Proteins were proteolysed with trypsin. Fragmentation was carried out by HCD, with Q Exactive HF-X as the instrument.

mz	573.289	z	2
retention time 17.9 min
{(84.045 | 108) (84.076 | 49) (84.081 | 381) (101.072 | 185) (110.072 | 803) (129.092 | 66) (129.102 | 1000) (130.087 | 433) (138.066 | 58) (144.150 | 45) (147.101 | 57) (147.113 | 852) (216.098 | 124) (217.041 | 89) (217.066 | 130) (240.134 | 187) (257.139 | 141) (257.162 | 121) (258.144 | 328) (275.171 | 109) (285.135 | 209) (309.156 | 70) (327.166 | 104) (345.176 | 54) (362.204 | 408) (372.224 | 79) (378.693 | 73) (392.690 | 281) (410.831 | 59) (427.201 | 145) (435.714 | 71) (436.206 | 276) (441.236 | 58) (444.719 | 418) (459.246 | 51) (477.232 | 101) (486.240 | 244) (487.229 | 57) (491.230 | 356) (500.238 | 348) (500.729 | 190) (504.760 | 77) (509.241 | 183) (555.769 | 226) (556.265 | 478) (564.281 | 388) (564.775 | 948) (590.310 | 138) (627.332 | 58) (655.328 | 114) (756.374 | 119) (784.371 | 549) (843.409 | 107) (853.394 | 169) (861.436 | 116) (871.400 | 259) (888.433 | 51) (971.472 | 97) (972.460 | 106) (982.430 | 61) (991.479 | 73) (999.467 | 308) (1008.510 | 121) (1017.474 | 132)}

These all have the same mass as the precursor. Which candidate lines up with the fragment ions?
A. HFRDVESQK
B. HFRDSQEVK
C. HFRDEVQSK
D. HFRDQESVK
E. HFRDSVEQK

HFRDVESQK, option A.

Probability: 99%
Interpreted peaks: y(1)-18 at 129.102 | parent-17(2+) at 564.775 | y(1) at 147.113 | Imm-H at 110.072 | b(6) at 784.371 | b(4) at 556.265 | y(1)-17 at 130.087 | y(3) at 362.204 | parent-18(2+) at 564.281 | Imm-K-17 at 84.081 | b(8)-18(2+) at 491.230 | b(8)(2+) at 500.238 | y(2)-17 at 258.144 | b(8) at 999.467 | b(6)(2+) at 392.690 | b(7)(2+) at 436.206 | b(7) at 871.400 | b(2) at 285.135 | Imm-Q at 101.072 | b(7)-18 at 853.394 | b(7)-18(2+) at 427.201 | a(2) at 257.139 | y(5) at 590.310 | SQ internal at 216.098 | y(8) at 1008.510 | y(2)-18 at 257.162 | a(6) at 756.374 | y(7) at 861.436 | b(5) at 655.328 | y(2) at 275.171 | Imm-E-18 at 84.045 | a(7) at 843.409 | a(8) at 971.472 | y(8)(2+) at 504.760 | y(8)-17 at 991.479 | b(8)-17 at 982.430 | a(5) at 627.332 | b(3) at 441.236 | y(3)-17 at 345.176